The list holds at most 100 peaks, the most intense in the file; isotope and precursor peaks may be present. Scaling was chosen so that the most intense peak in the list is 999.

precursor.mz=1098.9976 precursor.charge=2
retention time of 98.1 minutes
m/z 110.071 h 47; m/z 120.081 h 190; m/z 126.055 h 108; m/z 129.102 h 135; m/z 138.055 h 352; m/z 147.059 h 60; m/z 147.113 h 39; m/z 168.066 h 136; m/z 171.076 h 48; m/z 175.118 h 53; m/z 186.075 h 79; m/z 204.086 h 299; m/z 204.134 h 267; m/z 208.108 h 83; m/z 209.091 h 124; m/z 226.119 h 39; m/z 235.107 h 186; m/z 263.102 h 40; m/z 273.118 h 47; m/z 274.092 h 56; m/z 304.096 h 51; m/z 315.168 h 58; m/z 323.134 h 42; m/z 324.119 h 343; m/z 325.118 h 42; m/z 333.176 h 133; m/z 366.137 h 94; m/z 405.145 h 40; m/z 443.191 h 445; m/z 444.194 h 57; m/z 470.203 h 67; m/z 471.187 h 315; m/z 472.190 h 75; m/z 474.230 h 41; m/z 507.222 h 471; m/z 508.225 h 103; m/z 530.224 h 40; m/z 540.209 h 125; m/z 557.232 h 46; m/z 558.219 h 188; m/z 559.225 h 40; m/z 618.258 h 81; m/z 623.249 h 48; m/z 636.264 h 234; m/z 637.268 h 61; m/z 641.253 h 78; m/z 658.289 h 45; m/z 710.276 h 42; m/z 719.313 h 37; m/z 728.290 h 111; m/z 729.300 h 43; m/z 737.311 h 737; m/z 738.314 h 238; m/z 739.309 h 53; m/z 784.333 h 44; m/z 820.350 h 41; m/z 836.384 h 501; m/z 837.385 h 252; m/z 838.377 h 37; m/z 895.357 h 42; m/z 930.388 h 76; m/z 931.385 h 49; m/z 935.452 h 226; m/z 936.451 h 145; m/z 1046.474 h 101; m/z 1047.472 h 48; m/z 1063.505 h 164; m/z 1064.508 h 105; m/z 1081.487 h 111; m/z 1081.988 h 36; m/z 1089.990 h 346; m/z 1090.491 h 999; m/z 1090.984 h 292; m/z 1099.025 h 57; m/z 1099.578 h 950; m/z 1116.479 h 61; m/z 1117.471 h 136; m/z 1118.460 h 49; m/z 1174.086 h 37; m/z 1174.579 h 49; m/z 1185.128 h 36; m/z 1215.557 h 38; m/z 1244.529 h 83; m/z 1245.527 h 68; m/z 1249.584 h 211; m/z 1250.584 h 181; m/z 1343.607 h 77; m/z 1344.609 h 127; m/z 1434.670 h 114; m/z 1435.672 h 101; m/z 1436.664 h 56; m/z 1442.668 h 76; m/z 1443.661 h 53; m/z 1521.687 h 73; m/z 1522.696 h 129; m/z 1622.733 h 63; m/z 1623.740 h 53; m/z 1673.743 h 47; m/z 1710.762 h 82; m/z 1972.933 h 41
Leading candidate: QPDFSTSGQWQVVTEC[Propionamide]EGK
Probability: 0.90
Molecular formula: C94H141N25O34S | Theoretical neutral mass: 2195.9793 Da | Bonds covered: 15 of 18 | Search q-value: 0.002 | From protein: Flavin-containing monooxygenase 5 (Fmo5, P97872) | Location: 117-135 | Species: Mus musculus | Measured neutral mass: 2195.981 Da
Annotated peaks: Imm-F = 120.081, y1-H2O = 129.102, y1 = 147.113, y2 = 204.134, b2-H2O = 208.108, b2-NH3 = 209.091, b2 = 226.119, int(FS) = 235.107, int(DF) = 263.102, int(SGQ) = 273.118, int(EC[Propionamide]) = 304.096, y3-H2O = 315.168, b3-H2O = 323.134, b3-NH3 = 324.119, y3 = 333.176, int(TEC[Propionamide]) = 405.145, b4-H2O = 470.203, b4-NH3 = 471.187, b4-NH3 M+1 = 472.190, y4 = 507.222, y4 M+1 = 508.225, b5-H2O = 557.232, b5-NH3 = 558.219, b5-NH3 M+1 = 559.225, y5-H2O = 618.258, y5 = 636.264, y5 M+1 = 637.268, b6-H2O = 658.289, y6 = 737.311, y6 M+1 = 738.314, b8 = 820.350, y7 = 836.384, y7 M+1 = 837.385, b9-H2O = 930.388, b9-H2O M+1 = 931.385, y8 = 935.452, y8 M+1 = 936.451, y9-NH3 = 1046.474, y9-NH3 M+1 = 1047.472, y9 = 1063.505, y9 M+1 = 1064.508, precursor-H2O++ = 1089.990, precursor-NH3++ = 1090.491, precursor-NH3++ M+1 = 1090.984, b10-H2O = 1116.479, b11-H2O = 1244.529, b11-H2O M+1 = 1245.527, y10 = 1249.584, y10 M+1 = 1250.584, b12-H2O = 1343.607, y12 = 1434.670, y12 M+1 = 1435.672, y12 M+2 = 1436.664, b13-H2O = 1442.668, b13-H2O M+1 = 1443.661, y13 = 1521.687, y13 M+1 = 1522.696, y14 = 1622.733, y14 M+1 = 1623.740, b15-NH3 = 1673.743

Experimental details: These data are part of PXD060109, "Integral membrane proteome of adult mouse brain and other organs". Organism: Mus musculus. Digestion enzyme: trypsin.